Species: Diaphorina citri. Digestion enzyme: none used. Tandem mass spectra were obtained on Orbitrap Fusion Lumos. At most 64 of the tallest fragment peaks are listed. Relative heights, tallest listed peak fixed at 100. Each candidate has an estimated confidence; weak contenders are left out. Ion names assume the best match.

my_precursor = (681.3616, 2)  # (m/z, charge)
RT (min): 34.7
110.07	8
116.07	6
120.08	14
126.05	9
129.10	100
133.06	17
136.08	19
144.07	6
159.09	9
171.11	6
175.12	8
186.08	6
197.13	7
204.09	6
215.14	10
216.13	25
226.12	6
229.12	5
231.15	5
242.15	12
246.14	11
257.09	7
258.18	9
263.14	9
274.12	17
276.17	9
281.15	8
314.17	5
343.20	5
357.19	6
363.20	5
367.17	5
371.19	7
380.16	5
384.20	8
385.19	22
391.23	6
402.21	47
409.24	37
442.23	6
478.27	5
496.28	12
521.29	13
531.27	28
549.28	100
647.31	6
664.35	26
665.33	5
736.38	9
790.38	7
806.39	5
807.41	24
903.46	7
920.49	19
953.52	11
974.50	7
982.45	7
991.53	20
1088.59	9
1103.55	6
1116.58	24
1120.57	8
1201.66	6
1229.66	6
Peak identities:
y1 +N: 133.06
y2 +L: 246.14
y6: 736.38
y7 +A: 807.41
y8 +L: 920.49
y9 +A: 991.53
y10 +E: 1120.57
b3 +AGL: 242.15
b4 +E: 371.19
b5 +A: 442.23
b10: 953.52
b11 +Y: 1116.58
b12 +L: 1229.66
y2-NH3: 229.12
y7-NH3: 790.38
y8-NH3: 903.46
y9-NH3: 974.50
y10-NH3: 1103.55
a4: 343.20
a11: 1088.59
a12: 1201.66
int LEA: 314.17
immonium Y: 136.08
Hits:
1. AGLEALARNGYLN, 0.99
Chemical formula: C59H96N18O19 | Monoisotopic mass: 1360.7099 Da | Mass error: -0.9 ppm | Explained intensity: 28% | Bonds covered: 8 of 12 | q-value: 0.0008